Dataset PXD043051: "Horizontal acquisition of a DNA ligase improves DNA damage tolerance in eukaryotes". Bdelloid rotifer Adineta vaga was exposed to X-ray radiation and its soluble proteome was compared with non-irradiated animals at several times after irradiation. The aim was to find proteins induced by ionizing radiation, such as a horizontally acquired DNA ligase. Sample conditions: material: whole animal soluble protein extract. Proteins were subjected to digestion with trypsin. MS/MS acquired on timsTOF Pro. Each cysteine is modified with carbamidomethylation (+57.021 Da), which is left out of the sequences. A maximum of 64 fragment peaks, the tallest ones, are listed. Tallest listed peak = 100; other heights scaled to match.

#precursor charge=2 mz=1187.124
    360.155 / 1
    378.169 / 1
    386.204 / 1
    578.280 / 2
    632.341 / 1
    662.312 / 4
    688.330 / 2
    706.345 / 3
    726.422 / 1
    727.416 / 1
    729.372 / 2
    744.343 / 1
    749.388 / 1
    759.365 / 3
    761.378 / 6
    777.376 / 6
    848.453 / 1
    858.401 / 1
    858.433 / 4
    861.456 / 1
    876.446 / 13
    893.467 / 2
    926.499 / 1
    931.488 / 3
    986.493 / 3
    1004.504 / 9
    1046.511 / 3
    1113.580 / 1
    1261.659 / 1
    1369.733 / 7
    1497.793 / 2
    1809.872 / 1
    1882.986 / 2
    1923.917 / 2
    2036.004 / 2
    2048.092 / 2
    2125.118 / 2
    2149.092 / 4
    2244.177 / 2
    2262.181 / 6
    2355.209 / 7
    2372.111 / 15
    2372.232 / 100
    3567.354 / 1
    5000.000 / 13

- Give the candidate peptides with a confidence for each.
  FTELSQAVQPLLDAVVTEDAAR - confident, 99%

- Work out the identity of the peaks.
  876.446 is b8 | 1004.504 is b9 | 1369.733 is y13 | 761.378 is y7 | 777.376 is b7 | 858.433 is b8-H2O | 662.312 is y6 | 706.345 is b6 | 986.493 is b9-H2O | 759.365 is b7-H2O | 1046.511 is y10 | 931.488 is y9 | 578.280 is b5 | 1497.793 is y14 | 1882.986 is y18 | 688.330 is b6-H2O | 2125.118 is y20 | 1113.580 is y21²⁺ | 744.343 is y7-NH3 | 848.453 is a8 | 386.204 is internal-SQAV | 378.169 is b3 | 360.155 is b3-H2O

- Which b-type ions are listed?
  b3, b5, b6, b7, b8 and b9.

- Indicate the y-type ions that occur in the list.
  y6, y7, y9, y10, y13, y14, y18, y20 and y21.

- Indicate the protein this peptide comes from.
  Eukaryotic translation initiation factor 3 subunit E (JYZ213_LOCUS39736, A0A815NJH1, Adineta steineri), residues 117 to 138; number of other genes with the same peptide: 4.

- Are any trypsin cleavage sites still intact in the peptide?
  Missed sites: 0.